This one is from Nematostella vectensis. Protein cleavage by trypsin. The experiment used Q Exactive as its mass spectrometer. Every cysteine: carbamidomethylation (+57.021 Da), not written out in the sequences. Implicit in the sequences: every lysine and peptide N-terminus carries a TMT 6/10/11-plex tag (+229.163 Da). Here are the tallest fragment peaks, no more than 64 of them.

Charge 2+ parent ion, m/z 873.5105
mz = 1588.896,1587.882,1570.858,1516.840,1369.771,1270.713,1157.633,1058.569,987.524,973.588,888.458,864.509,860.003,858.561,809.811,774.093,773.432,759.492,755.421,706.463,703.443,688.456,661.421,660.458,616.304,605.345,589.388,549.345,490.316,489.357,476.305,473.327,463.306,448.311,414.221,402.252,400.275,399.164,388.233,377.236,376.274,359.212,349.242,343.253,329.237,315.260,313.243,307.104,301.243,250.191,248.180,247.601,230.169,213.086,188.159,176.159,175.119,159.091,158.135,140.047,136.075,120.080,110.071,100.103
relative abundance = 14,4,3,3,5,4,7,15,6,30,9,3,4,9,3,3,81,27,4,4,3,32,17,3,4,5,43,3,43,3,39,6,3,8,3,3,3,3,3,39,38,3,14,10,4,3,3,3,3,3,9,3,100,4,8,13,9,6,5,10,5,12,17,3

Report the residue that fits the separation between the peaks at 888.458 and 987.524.
Peak-to-peak difference 99.066; matches valine (V), residue mass 99.068.

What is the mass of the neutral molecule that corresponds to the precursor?
1745.006 Da, obtained as 2 × (m/z − 1.00728).

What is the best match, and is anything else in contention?
FVLVAVDPADNK [0.99]

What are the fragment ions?
120.080 Imm-F | 213.086 int DP | 230.169 tag ion | 349.242 a1 | 376.274 y1 | 377.236 b1 | 448.311 a2 | 476.305 b2 | 490.316 y2 | 589.388 b3 | 605.345 y3 | 660.458 a4 | 688.456 b4 | 755.421 y5-18 | 759.492 b5 | 773.432 y5 | 858.561 b6 | 864.509 parent-18^2 | 888.458 y6 | 973.588 b7 | 987.524 y7 | 1058.569 y8 | 1157.633 y9 | 1270.713 y10 | 1369.771 y11

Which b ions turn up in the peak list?
b1, b2, b3, b4, b5, b6 and b7.

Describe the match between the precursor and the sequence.
Theoretical m/z 873.5137; mass error -3.7 ppm.